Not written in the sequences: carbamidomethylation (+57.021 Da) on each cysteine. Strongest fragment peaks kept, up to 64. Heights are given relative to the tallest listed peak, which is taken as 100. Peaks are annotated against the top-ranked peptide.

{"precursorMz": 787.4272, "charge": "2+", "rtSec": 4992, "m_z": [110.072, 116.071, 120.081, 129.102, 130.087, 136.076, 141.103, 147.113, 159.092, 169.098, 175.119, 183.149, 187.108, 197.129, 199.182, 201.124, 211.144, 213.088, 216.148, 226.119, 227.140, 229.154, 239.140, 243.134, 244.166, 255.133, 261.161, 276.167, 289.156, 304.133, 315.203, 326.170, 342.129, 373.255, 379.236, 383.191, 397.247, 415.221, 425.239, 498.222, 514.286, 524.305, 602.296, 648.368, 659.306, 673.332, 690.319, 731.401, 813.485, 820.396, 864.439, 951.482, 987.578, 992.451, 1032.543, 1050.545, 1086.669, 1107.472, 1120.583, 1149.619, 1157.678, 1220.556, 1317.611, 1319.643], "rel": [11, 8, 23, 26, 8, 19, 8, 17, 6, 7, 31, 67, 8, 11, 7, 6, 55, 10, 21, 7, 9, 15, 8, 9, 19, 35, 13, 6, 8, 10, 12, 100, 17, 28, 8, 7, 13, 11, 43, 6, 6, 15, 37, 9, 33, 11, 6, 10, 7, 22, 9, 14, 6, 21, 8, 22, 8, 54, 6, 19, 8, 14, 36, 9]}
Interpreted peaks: y1-18 at 129.10 | y1-17 at 130.09 | Imm-Y at 136.08 | y1 at 147.11 | a2 at 227.14 | y2 at 244.17 | b2 at 255.13 | y3 at 315.20 | b3 at 326.17 | a4 at 397.25 | b4 at 425.24 | b5 at 524.31 | y6 at 648.37 | y8 at 864.44 | y9 at 951.48 | y10-18 at 1032.54 | y10 at 1050.55 | y11 at 1149.62
ID: [+26.0157]-LDAVVVSTDYGLAPK
Certainty: highly likely
Mods: an acetaldehyde adduct on the N-terminus | Theoretical neutral mass: 1572.8399 Da | Mass error: -0.0 ppm | Intensity explained: 35% | Bonds covered: 10 of 14 | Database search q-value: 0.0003 | Precursor neutral mass: 1572.840 Da

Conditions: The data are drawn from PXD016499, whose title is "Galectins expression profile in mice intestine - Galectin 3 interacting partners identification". Species of origin: Mus musculus. Sample details: strain: C57BL/6; material: jejunum enterocytes. Proteins were digested with trypsin. Fragmentation by HCD.